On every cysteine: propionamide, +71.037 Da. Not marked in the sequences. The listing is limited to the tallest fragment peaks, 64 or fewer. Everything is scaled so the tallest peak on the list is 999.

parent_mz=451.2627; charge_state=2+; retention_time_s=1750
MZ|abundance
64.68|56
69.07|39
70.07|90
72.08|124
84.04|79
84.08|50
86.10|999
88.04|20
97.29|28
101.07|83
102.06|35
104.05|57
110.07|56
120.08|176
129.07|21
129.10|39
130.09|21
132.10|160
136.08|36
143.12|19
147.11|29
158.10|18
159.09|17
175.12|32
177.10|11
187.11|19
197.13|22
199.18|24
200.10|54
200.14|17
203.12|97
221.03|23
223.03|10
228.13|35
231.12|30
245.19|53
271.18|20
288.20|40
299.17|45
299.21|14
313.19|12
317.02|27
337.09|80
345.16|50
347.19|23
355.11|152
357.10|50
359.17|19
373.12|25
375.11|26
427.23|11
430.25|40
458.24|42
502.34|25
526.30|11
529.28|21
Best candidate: MVGGIAQII, probability 0.75
Precursor neutral mass: 900.511 Da
Peak assignments: imm. L/I 86.10, y1 132.10, imm. V 72.08, a2 203.12, imm. Q 101.07, imm. Q-NH3 84.04, imm. M 104.05, int. AQ 200.10, y2 245.19, b4 345.16, int. GGIA 299.17, b5 458.24, int. GGI 228.13, b2 231.12, b6 529.28, int. IAQ 313.19

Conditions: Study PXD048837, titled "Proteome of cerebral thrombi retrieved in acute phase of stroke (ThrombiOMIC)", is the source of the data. Biological source: Homo sapiens. Conditions of this sample: material: cerebral thrombus; clinical group: acute ischemic stroke with large vessel occlusion; treatment: mechanical thrombectomy; extract: gel portion 130-40 kDa, in-gel tryptic digest. Cleavage enzyme: trypsin. Acquisition details: instrument Q Exactive, fragmentation HCD.